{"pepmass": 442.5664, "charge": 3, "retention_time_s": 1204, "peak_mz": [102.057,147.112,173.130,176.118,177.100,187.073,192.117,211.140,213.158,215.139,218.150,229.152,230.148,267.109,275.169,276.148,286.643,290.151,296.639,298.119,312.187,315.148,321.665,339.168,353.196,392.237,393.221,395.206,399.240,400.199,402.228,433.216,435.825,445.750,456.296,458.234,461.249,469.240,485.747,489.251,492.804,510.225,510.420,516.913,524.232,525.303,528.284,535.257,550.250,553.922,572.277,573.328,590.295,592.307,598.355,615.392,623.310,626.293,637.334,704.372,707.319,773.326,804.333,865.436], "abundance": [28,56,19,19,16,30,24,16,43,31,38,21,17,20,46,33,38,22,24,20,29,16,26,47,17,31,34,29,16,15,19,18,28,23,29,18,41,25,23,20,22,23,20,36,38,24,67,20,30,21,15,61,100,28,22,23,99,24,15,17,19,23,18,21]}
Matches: {"ISHGEVLEWQK": "99%"}
Modified residues: none | Formula: C60H92N16O18 | Precursor error: -0.1 ppm | Matched intensity: 27% | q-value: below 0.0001 | Residues whose order the peaks leave open: I1-G4, E5-V6
Peak assignments:
y4 590.295
b6 623.310
y1 147.112
y2 275.169
y3 461.249
y4-H2O++ 286.643
b4 395.206
y8-H2O++ 485.747
b8 865.436
a2 173.130
b8++ 433.216
y4-H2O 572.277

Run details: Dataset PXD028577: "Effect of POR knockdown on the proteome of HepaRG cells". Organism(s): Homo sapiens. Sample details: strain: HepaRG; material: differentiated HepaRG cells. Protein cleavage by trypsin. Mass spectrometer: 6550 iFunnel Q-TOF LC/MS.